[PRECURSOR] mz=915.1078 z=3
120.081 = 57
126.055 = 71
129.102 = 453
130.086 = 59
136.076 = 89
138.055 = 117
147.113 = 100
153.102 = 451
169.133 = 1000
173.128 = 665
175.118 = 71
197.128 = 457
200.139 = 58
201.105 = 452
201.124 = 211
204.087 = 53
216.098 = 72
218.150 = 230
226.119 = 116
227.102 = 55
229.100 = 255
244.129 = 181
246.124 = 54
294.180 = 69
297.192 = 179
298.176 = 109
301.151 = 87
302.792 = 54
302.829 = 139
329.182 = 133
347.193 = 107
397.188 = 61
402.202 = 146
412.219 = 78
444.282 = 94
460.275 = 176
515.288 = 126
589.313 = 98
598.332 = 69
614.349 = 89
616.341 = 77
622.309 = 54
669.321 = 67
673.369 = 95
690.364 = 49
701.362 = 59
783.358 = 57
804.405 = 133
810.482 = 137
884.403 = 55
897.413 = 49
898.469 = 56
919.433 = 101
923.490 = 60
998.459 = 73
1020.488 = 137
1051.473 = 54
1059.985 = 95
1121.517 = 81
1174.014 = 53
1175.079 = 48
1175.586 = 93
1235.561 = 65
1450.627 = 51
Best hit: TVPVPMPAKDQENTNTTDNTELEAK
Reliability: 99%
Error: -0.1 ppm | Intensity explained: 40% | Cleavages seen: 14 of 24 | Order taken from the database: T1-V2, V4-M6, P7-T14
Matched peaks: 129.102 is y1-H2O, 130.086 is y1-NH3, 147.113 is y1, 173.128 is a2, 200.139 is y2-H2O, 201.124 is b2, 218.150 is y2, 294.180 is internal PVP, 297.192 is internal PAK, 298.176 is b3, 329.182 is y3-H2O, 347.193 is y3, 397.188 is internal PMPA, 412.219 is internal PAKD, 460.275 is y4, 589.313 is y5, 669.321 is internal PAKDQE, 690.364 is y6, 804.405 is y7, 919.433 is y8, 1020.488 is y9, 1051.473 is y19-NH3^2, 1059.985 is y19^2, 1121.517 is y10, 1235.561 is y11

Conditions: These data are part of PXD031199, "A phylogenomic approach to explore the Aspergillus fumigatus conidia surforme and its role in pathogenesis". Sample details: material: conidial surface peptides (trypsin shaving); medium: potato dextrose agar. Enzyme used for proteolysis: trypsin. The mass spectrometer was Q Exactive HF.